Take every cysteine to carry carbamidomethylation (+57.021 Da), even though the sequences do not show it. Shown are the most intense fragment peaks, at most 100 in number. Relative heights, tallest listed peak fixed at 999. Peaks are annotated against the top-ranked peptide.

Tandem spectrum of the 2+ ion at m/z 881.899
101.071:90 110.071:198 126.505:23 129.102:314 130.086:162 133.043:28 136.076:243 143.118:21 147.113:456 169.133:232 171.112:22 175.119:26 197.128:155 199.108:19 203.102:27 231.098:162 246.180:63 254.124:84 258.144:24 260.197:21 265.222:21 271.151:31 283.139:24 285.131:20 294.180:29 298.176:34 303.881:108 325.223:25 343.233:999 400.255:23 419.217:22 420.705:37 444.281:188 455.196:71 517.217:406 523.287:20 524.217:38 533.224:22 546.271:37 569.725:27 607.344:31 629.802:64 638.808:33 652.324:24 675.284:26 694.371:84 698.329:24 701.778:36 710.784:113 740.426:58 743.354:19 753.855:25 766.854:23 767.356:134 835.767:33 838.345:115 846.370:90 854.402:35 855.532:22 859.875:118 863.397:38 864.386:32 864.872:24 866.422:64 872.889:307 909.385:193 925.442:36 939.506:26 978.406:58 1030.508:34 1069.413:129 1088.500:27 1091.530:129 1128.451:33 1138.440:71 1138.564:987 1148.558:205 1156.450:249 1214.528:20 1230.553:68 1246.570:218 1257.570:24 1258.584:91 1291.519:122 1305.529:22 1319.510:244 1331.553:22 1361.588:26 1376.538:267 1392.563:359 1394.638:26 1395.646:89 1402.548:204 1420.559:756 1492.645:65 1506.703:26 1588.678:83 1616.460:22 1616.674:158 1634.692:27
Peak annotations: 147.11 (y1), 246.18 (y2), 343.23 (y3), 444.28 (y4), 607.34 (y5), 694.37 (y6), 854.40 (y7), 925.44 (y8), 1088.50 (y9), 1246.57 (y11), 1361.59 (y12), 1492.65 (y13), 271.15 (b2), 517.22 (b4), 675.28 (b6), 838.35 (b7), 909.39 (b8), 455.20 (b8++), 1069.41 (b9), 1156.45 (b10), 1319.51 (b11), 1420.56 (b12), 710.78 (b12++), 1616.67 (b14), 129.10 (y1-H2O), 130.09 (y1-NH3), 325.22 (y3-H2O), 254.12 (b2-NH3), 1138.44 (b10-H2O), 569.73 (b10-H2O++), 1402.55 (b12-H2O), 701.78 (b12-H2O++), 1128.45 (a10), 1291.52 (a11), 1392.56 (a12), 1588.68 (a14), 872.89 (parent-H2O++), 169.13 (int PV-CO), 171.11 (int TP-CO), 197.13 (int PV), 199.11 (int TP), 298.18 (int TPV), 133.04 (immonium C(cam)), 136.08 (immonium Y)
Candidate: NRMDGTYACSYTPVK
Confidence in the match: very high
PTMs: only the fixed ones
Molecular formula: C74H115N21O25S2
From protein: Filamin-B (FLNB, O75369)
Protein positions: 698-712
Observed mass: 1761.783 Da

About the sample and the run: Source species: Homo sapiens. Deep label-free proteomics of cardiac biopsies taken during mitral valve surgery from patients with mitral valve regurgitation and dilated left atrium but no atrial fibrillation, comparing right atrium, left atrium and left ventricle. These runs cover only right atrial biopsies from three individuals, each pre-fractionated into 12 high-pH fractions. Recorded for this sample: material: right atrium biopsy; clinical group: mitral valve regurgitation; fraction: 9. Cleavage enzyme: trypsin. The fragmentation method was HCD, and the measurements were made on Q Exactive.